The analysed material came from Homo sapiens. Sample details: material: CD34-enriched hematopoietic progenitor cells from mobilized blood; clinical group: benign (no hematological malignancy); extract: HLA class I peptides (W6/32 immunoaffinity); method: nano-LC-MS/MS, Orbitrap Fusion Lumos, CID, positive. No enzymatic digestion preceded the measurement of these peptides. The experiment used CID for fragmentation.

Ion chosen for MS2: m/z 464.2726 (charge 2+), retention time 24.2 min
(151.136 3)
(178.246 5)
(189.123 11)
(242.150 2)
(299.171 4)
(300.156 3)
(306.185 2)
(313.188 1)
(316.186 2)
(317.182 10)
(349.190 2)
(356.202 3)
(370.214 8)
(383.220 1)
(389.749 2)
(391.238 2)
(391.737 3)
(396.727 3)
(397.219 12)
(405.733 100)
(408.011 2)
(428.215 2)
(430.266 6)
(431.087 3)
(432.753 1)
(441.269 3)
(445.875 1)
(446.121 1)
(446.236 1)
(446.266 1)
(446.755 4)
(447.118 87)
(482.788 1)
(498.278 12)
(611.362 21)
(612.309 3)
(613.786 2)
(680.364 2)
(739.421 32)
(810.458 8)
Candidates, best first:
1) RAQAALQAV (high)
Molecular formula: C39H70N14O12
Theoretical neutral mass: 926.5298 Da
Share of listed intensity explained: 64%
Backbone bonds with an ion: 5 of 8
Order not shown by the fragments: R1-Q3
What each peak is: 189.12 -> y2 | 317.18 -> y3 | 430.27 -> y4 | 356.20 -> b3 | 498.28 -> b5 | 611.36 -> b6 | 306.19 -> b6 2+ | 739.42 -> b7 | 370.21 -> b7 2+ | 810.46 -> b8 | 405.73 -> b8 2+ | 299.17 -> y3-H2O | 300.16 -> y3-NH3 | 396.73 -> b8-H2O 2+ | 397.22 -> b8-NH3 2+ | 242.15 -> int LQ | 313.19 -> int ALQ